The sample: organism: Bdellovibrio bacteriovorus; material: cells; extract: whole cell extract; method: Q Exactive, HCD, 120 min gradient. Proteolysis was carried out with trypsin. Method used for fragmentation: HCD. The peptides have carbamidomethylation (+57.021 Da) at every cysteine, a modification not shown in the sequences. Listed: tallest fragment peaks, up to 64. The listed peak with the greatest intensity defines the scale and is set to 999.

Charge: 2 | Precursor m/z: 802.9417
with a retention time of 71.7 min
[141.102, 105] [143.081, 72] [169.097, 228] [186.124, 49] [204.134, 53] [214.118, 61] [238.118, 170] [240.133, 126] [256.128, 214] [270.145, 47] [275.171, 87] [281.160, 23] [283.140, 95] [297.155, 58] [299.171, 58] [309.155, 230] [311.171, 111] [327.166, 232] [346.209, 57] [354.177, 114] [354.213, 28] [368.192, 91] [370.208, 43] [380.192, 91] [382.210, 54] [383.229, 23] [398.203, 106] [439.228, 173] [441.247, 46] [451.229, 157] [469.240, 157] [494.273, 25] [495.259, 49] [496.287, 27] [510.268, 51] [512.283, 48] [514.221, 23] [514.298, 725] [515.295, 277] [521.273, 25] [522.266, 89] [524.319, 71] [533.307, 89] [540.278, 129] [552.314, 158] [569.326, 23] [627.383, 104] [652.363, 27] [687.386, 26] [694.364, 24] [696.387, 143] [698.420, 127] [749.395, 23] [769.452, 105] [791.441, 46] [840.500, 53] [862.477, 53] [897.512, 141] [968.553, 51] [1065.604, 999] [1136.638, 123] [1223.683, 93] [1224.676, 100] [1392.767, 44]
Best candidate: AAAPASAPAGAAALPAAAGK, near certain, 99%
Modifications: none
Formula: C70H117N21O22
Calculated monoisotopic mass: 1603.8682 Da
Bonds covered: 16 of 19
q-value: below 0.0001
Organism: Bdellovibrio bacteriovorus
Neutral mass: 1603.869 Da
Order not shown by the fragments: P15-A16, G19-K20
Ions assigned: y2 = 204.13, y3 = 275.17, y4 = 346.21, y6 = 514.30, y7 = 627.38, y8 = 698.42, y9 = 769.45, y10 = 840.50, y11 = 897.51, y12 = 968.55, y13 = 1065.60, y13++ = 533.31, y14 = 1136.64, y15 = 1223.68, y17++ = 696.39, b2 = 143.08, b3 = 214.12, b4 = 311.17, b5 = 382.21, b6 = 469.24, b7 = 540.28, y17-H2O++ = 687.39, b6-H2O = 451.23, b7-H2O = 522.27, a3 = 186.12, a5 = 354.21, a6 = 441.25, a7 = 512.28, int(AP-CO) = 141.10, int(AP) = 169.10, int(PAS-H2O) = 238.12, int(AAP) = 240.13, int(PAS) = 256.13, int(APAG) = 297.16, int(APAS) = 327.17, int(PAGAA) = 368.19, int(PAGAAA) = 439.23, int(PASAPA) = 495.26, y15 13C = 1224.68